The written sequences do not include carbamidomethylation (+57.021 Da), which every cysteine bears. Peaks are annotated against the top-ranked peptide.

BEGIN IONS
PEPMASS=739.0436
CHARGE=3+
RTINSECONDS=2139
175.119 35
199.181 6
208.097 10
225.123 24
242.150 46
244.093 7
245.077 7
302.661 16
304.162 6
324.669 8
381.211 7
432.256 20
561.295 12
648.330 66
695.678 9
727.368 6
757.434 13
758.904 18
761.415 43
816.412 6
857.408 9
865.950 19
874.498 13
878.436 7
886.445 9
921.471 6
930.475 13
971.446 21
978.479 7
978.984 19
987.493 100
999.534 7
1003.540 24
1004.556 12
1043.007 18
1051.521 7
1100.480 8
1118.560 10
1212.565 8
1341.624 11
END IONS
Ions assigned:
mz,ion
175.119,y1 +R
304.162,y2 +E
432.256,y3 +K
561.295,y4 +E
648.330,y5 +S
324.669,y5(2+)
761.415,y6 +L
381.211,y6(2+)
874.498,y7 +L
1003.540,y8 +E
1118.560,y9 +D
758.904,y12(2+) +RLE
816.412,y13(2+) +D
865.950,y14(2+) +V
930.475,y15(2+) +E
987.493,y16(2+) +N
1051.521,y17(2+) +Q
242.150,b2 +LQ
1341.624,b11
921.471,y15-H2O(2+)
978.479,y16-H2O(2+)
978.984,y16-NH3(2+)
1043.007,y17-NH3(2+)
225.123,b2-NH3
244.093,int(NE)
245.077,int(ED)
Leading candidate: LQNEVDRLEDELLSEKER 0.99
Modified residues: none
Calculated mass: 2214.1128 Da
Error: -1.7 ppm
Matched intensity: 79%
Bonds covered: 15 of 17
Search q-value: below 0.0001
Protein match: Tropomyosin (Q95PU1)
Position in protein: 249-266
Observed mass: 2214.109 Da
Order not shown by the fragments: R7-E9

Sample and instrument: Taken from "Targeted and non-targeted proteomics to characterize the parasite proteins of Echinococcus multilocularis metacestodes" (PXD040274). The sample was taken from Echinococcus multilocularis. Proteolytic enzyme: trypsin. Which fragmentation method? HCD.